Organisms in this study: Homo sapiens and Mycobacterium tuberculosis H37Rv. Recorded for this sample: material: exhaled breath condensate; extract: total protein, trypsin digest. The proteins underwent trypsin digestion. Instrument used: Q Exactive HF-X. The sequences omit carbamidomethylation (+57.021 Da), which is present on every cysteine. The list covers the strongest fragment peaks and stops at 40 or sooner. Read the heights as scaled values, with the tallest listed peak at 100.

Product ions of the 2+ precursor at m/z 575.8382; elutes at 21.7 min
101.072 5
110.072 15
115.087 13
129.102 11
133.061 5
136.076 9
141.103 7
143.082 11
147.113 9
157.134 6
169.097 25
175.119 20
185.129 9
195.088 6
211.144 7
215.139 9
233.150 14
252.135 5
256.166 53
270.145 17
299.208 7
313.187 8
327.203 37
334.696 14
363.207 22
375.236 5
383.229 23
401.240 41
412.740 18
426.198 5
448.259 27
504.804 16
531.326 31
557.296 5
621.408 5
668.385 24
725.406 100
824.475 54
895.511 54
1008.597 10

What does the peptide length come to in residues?
Residues: 12.

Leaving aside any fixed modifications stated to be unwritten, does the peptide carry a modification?
No reportable modification.

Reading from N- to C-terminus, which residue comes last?
The residue is arginine (R).

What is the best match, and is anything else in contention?
AAIAVGHGVTVR
Confidence: 0.99

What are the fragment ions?
mz,ion
110.072,H immonium
115.087,a2
143.082,b2
157.134,int AI-CO
175.119,y1
185.129,int AI
195.088,int GH
256.166,b3
299.208,a4
327.203,b4
334.696,y6^2
363.207,y7^2
375.236,y3
412.740,y8^2
448.259,y9^2
504.804,y10^2
531.326,y5
668.385,y6
725.406,y7
824.475,y8
895.511,y9
1008.597,y10

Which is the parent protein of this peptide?
Long-chain-fatty-acid--AMP ligase FadD32 (fadD32, O53580, Mycobacterium tuberculosis), residues 580 to 591.

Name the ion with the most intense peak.
m/z 725.406: y7, the last 7 residues (GHGVTVR), charge 1+.

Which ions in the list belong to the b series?
b2, b3 and b4.